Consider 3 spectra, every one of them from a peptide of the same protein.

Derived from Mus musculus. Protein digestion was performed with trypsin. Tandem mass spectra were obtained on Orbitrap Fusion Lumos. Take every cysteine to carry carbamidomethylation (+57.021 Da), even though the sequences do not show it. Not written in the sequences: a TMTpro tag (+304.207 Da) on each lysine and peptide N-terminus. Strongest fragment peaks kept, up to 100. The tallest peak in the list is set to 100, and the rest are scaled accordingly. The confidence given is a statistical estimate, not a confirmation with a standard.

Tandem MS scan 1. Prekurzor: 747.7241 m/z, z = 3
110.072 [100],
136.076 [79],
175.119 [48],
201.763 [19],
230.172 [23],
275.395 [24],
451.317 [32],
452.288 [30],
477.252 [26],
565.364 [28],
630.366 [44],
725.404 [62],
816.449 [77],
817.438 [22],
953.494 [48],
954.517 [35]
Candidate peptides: {"FLCYADTIHWQDIVR": "99%"}
What each peak is: 110.072 is imm. H, 136.076 is imm. Y, 816.449 is y6, 725.404 is b3, 175.119 is y1, 953.494 is y7, 630.366 is y5, 452.288 is b1, 565.364 is b2, 477.252 is y7++

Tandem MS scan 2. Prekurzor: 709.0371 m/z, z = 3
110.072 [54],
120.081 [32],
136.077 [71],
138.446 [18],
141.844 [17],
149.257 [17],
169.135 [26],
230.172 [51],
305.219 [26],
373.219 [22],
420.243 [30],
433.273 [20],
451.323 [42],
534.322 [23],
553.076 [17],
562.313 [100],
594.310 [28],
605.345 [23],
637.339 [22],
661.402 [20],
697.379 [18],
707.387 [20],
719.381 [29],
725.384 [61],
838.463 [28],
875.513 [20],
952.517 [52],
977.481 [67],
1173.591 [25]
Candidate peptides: {"QEYLNPVEENPFVSR": "99%"}
What each peak is: 562.313 is b2, 136.077 is imm. Y, 977.481 is y8, 725.384 is b3, 952.517 is b5, 120.081 is imm. F, 719.381 is y6, 838.463 is b4, 1173.591 is y10, 605.345 is y5, 534.322 is a2, 433.273 is b1, 697.379 is a3

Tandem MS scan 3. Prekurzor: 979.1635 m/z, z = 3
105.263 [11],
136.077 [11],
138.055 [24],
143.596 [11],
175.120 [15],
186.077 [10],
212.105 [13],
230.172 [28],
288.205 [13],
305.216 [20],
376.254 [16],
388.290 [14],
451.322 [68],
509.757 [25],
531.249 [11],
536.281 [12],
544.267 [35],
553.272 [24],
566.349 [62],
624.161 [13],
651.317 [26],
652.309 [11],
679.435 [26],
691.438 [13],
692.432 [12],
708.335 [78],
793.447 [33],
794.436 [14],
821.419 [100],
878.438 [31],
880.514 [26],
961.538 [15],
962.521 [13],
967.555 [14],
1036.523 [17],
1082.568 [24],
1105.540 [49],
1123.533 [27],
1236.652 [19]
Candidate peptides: {"ACDGIGTGSLMSAQTVDSSNIDK": "99%"}
What each peak is: 821.419 is b5, 708.335 is b4, 451.322 is y1, 566.349 is y2, 1105.540 is b9-H2O, 878.438 is b6, 1123.533 is b9, 679.435 is y3, 880.514 is y5, 651.317 is b3, 1082.568 is y7, 305.216 is cleaved tag, 1036.523 is b8, 376.254 is b1, 967.555 is y6, 536.281 is b2

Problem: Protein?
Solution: Receptor tyrosine-protein kinase erbB-4 (Erbb4, Q61527).

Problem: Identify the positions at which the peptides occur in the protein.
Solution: FLCYADTIHWQDIVR (154-168), ACDGIGTGSLMSAQTVDSSNIDK (333-355), QEYLNPVEENPFVSR (1160-1174).

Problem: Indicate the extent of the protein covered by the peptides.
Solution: They account for 53 of the protein's 1308 residues (4%).